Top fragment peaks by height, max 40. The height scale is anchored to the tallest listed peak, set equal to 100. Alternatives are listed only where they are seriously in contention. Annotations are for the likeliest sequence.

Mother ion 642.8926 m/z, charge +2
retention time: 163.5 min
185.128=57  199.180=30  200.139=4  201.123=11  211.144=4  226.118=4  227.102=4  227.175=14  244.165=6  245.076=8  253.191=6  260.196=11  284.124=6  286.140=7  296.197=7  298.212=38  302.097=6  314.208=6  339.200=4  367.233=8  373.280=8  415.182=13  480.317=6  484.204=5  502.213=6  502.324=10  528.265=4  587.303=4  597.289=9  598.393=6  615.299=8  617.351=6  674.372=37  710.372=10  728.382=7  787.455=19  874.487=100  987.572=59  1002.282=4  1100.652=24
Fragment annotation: 260.196 y2 +LK, 373.280 y3 +L, 502.324 y4 +E, 617.351 y5 +D, 674.372 y6 +G, 787.455 y7 +I, 874.487 y8 +S, 987.572 y9 +I, 1100.652 y10 +I, 185.128 b2 +AI, 298.212 b3 +I, 480.317 b5-H2O, 199.180 int(II-CO), 201.123 int(IS), 227.175 int(II), 245.076 int(DE), 286.140 int(IGD), 296.197 int(IIS-H2O), 302.097 int(GDE), 314.208 int(IIS), 415.182 int(IGDE)
Peptide: AIIISIGDELLK - 99%
Modified residues: none | Chemical formula: C59H105N13O18 | Calculated monoisotopic mass: 1283.7701 Da | Share of listed intensity explained: 81% | Bond coverage: 9 of 11 | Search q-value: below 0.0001 | Taxon: Chlorobaculum tepidum

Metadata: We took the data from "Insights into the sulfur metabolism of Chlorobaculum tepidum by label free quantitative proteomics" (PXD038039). The material is from Chlorobaculum tepidum TLS. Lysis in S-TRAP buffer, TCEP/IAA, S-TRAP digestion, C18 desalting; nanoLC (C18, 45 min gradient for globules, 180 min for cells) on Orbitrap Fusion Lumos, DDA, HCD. Enzyme used for proteolysis: trypsin. These are HCD spectra.